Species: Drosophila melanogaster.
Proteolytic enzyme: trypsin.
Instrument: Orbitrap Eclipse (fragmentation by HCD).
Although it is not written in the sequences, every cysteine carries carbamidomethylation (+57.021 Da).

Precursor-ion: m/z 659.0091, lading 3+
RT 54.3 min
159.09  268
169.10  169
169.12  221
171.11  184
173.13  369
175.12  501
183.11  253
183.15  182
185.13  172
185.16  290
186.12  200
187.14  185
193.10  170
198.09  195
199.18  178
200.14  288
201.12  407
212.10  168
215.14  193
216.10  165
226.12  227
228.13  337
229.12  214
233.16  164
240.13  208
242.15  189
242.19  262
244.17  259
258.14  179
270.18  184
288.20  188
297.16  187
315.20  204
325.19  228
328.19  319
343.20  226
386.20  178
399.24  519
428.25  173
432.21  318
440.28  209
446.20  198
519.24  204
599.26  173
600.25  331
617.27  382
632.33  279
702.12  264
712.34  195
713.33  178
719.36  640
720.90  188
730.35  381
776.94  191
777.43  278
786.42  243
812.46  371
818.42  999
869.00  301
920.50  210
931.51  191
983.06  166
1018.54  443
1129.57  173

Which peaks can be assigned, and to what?
519.24: y4
632.33: y5
719.36: y6
818.42: y7
931.51: y8
1018.54: y9
617.27: b5
730.35: b6
258.14: y2-NH3
386.20: y3-H2O
1129.57: y10-NH3
599.26: b5-H2O
600.25: b5-NH3
712.34: b6-H2O
713.33: b6-NH3
428.25: internal IVQS

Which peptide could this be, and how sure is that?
{"QCTNLIVQSIVSIDEQK": 0.99}

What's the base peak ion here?
The signal at m/z 818.42 corresponds to y7, namely the last 7 residues (VSIDEQK), charge 1+.

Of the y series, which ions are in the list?
y4, y5, y6, y7, y8 and y9.

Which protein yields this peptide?
Apolipophorins (apolpp, Q9V496), residues 2053 to 2069.